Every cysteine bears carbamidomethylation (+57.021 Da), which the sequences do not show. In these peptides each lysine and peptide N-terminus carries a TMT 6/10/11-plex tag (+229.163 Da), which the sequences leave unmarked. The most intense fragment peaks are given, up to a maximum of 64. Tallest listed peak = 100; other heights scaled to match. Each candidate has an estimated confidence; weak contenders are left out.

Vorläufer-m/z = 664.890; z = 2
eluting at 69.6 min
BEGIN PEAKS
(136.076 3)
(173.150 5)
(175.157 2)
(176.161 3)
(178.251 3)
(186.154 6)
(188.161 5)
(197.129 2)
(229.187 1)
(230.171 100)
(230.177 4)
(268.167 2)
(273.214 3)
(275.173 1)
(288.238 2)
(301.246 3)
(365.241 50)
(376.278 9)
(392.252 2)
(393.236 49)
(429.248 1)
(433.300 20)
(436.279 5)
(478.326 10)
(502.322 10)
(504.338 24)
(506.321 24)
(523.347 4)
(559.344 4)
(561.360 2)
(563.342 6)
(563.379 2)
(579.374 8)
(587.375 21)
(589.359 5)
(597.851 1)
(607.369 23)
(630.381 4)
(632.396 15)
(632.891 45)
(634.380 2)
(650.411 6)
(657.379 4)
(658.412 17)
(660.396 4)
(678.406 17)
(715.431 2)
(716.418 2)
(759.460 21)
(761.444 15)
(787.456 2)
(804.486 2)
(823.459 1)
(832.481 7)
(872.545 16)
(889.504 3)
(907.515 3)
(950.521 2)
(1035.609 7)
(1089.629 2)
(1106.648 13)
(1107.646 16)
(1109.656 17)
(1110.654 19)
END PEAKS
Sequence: YLTAM[Oxidation]AGK
Reliability: very high, 99%
Modified residues: oxidation on M5
Elemental formula: C54[13C]8H103N11[15N]2O16S
Monoisotopic mass: 1327.7576 Da
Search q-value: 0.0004
Protein: Uroporphyrinogen decarboxylase (URO-D) domain-containing protein (Dhaf_2932, B8FYN2)
Location: 21-28
Species: Desulfitobacterium hafniense
Precursor neutral mass: 1327.765 Da
Annotated peaks:
m/z 136.076: imm Y
m/z 230.171: intact tag
m/z 365.241: a1
m/z 376.278: y1
m/z 393.236: b1
m/z 433.300: y2
m/z 478.326: a2
m/z 504.338: y3
m/z 506.321: b2
m/z 579.374: a3
m/z 587.375: y4-CH4SO
m/z 589.359: b3-H2O
m/z 607.369: b3
m/z 632.891: precursor-CH4SO^2
m/z 650.411: a4
m/z 658.412: y5-CH4SO
m/z 660.396: b4-H2O
m/z 678.406: b4
m/z 759.460: y6-CH4SO
m/z 761.444: b5-CH4SO
m/z 823.459: y6
m/z 832.481: b6-CH4SO
m/z 872.545: y7-CH4SO
m/z 889.504: b7-CH4SO

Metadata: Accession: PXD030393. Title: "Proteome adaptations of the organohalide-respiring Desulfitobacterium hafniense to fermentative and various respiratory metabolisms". The sample was sourced from Desulfitobacterium hafniense DCB-2. The digestion used trypsin. Instrument: Orbitrap Fusion Lumos, HCD.